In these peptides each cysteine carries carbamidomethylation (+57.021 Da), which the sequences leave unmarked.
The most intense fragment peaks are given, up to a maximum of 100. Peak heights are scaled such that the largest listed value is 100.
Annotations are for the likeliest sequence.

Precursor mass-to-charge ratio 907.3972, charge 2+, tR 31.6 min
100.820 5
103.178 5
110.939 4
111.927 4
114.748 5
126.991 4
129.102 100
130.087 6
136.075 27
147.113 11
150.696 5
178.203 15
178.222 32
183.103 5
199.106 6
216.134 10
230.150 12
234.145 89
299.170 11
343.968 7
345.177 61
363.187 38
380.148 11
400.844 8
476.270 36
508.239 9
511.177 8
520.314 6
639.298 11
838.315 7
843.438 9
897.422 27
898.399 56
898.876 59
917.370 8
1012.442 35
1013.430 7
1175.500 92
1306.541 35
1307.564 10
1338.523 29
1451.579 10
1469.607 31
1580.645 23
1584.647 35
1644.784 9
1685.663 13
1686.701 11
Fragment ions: y1-H2O (129.10), y1-NH3 (130.09), Imm-Y (136.08), y1 (147.11), y2-H2O (216.13), b2 (230.15), y2 (234.15), b3 (345.18), y3 (363.19), TDY internal (380.15), y4 (476.27), b4 (508.24), y7 (897.42), precursor-H2O++ (898.40), precursor-NH3++ (898.88), b7 (917.37), y8 (1012.44), y8 iso1 (1013.43), y10 (1306.54), y10 iso1 (1307.56), b10 (1338.52), b11 (1451.58), y11 (1469.61), b12 (1580.65), y12 (1584.65), y13 (1685.66)
Rank 1: KTDYMYDEEYLESK
Reliability: 0.99
Alternatives: nothing close
Theoretical neutral mass: 1812.7764 Da
Mass error: +1.9 ppm
Bonds covered: 10 of 13
Stretches of unproven order: M5-Y6, E8-Y10

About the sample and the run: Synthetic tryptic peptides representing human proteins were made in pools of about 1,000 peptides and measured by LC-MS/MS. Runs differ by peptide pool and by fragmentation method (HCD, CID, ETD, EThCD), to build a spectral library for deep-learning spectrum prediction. Sample conditions: run type: standard; material: synthetic tryptic peptide pool. The instrument in this experiment was Orbitrap Fusion ETD; ions were fragmented by HCD. The sample consists of synthetic peptides.